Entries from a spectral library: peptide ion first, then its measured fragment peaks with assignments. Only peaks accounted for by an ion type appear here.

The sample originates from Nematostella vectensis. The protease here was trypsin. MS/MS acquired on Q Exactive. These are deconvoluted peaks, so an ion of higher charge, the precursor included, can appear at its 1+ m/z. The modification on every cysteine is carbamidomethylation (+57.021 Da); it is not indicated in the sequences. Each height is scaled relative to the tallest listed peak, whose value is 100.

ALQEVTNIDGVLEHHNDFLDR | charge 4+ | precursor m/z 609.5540
Mz = 175.119 abundance = 24.86 id = y1
Mz = 185.129 abundance = 15.92 id = b2
Mz = 371.192 abundance = 16.22 id = internal LQE
Mz = 550.300 abundance = 15.13 id = y4
Mz = 779.368 abundance = 19.50 id = y6
Mz = 916.425 abundance = 32.90 id = y7
Mz = 1053.486 abundance = 28.51 id = y8
Mz = 1295.612 abundance = 54.11 id = y10
Mz = 1451.701 abundance = 98.28 id = y12
Mz = 1548.716 abundance = 22.95 id = y13-H2O
Mz = 1566.726 abundance = 100.00 id = y13
Mz = 1679.804 abundance = 20.42 id = y14
Mz = 2233.064 abundance = 29.86 id = y19-H2O
Estimated confidence: high

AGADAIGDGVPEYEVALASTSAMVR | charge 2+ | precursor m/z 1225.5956
Mz = 175.119 abundance = 2.31 id = y1
Mz = 315.129 abundance = 4.29 id = b4
Mz = 386.166 abundance = 7.37 id = b5
Mz = 471.259 abundance = 3.11 id = a6
Mz = 481.242 abundance = 1.57 id = b6-H2O
Mz = 499.251 abundance = 6.18 id = b6
Mz = 563.296 abundance = 1.86 id = y5
Mz = 671.301 abundance = 2.48 id = b8
Mz = 710.311 abundance = 3.93 id = b9-H2O
Mz = 728.325 abundance = 2.87 id = b9
Mz = 751.377 abundance = 5.38 id = y7
Mz = 799.394 abundance = 3.76 id = a10
Mz = 809.377 abundance = 7.70 id = b10-H2O
Mz = 812.408 abundance = 1.81 id = y15 2+
Mz = 822.414 abundance = 8.15 id = y8
Mz = 827.390 abundance = 9.77 id = b10
Mz = 935.496 abundance = 3.40 id = y9
Mz = 1006.533 abundance = 5.31 id = y10
Mz = 1105.588 abundance = 2.59 id = y11
Mz = 1216.577 abundance = 2.32 id = precursor-H2O 2+
Mz = 1234.642 abundance = 3.32 id = y12
Mz = 1397.721 abundance = 2.04 id = y13
Mz = 1623.802 abundance = 100.00 id = y15
Mz = 1722.861 abundance = 2.55 id = y16
Mz = 1779.896 abundance = 3.56 id = y17
Mz = 1894.923 abundance = 2.23 id = y18
Mz = 1951.958 abundance = 5.53 id = y19
Estimated confidence: high